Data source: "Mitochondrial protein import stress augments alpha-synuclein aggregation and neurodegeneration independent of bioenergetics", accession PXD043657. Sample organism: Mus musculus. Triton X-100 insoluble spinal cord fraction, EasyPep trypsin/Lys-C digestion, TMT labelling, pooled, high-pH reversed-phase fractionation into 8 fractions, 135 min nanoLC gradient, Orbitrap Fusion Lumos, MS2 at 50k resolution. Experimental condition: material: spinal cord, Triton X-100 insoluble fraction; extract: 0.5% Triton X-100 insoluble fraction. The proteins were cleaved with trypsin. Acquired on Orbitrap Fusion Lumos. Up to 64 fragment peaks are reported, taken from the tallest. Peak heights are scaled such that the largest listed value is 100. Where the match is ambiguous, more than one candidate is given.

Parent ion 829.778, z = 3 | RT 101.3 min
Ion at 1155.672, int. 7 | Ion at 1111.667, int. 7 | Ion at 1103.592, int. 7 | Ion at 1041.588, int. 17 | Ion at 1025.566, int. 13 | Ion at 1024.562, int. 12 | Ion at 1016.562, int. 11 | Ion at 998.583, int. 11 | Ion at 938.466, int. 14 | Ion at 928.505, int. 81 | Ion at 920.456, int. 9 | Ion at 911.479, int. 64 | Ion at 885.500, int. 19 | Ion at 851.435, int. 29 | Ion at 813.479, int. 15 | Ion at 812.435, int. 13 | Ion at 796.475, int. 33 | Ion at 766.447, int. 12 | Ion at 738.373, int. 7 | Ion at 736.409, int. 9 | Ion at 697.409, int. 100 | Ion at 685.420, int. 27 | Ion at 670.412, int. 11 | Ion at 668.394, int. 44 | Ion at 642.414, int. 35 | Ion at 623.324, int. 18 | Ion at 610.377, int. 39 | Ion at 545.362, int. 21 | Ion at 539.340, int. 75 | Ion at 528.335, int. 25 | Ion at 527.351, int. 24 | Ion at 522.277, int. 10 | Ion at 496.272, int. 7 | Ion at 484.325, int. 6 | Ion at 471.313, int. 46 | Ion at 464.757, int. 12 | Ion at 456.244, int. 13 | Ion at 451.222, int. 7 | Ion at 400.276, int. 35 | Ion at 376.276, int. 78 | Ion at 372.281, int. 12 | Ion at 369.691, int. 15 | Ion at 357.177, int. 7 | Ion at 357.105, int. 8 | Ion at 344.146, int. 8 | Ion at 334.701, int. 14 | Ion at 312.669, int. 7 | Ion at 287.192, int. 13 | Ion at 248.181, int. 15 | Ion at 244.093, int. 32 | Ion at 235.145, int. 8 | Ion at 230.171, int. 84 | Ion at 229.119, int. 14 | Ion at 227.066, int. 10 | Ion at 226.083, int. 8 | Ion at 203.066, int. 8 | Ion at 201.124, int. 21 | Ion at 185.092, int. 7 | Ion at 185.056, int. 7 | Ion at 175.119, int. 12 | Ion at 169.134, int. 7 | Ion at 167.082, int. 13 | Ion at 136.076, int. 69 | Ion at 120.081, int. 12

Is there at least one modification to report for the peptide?
Yes. What should be reported: a TMT 6/10/11-plex tag on the N-terminus, citrullination on R5 and a TMT 6/10/11-plex tag on K19.

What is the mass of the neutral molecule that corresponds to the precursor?
Taking the proton mass 1.00728 off the m/z and then multiplying by 3 gives 2486.312 Da.

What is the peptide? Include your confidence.
[+229.1629]-GIAGR[+0.9840]QDILDDSGYVSAYK[+229.1629], 90%

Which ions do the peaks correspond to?
376.276: y1; 539.340: y2; 610.377: y3; 697.409: y4; 796.475: y5; 1016.562: y7; 1103.592: y8; 287.192: b1; 400.276: b2; 471.313: b3; 528.335: b4; 685.420: b5; 813.479: b6; 928.505: b7; 464.757: b7++; 1041.588: b8; 668.394: b5-NH3; 334.701: b5-NH3++; 911.479: b7-NH3; 456.244: b7-NH3++; 1024.562: b8-NH3; 372.281: a2; 185.056: internal DS-H2O; 201.124: internal DI-CO; 203.066: internal DS; 229.119: internal DI; 244.093: internal QD; 344.146: internal LDD; 357.177: internal QDI; 136.076: Y immonium; 230.171: tag ion; 1025.566: b8-NH3 isotope

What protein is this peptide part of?
Tubulin polymerization-promoting protein family member 3 (Tppp3, Q9CRB6), residues 147 to 165.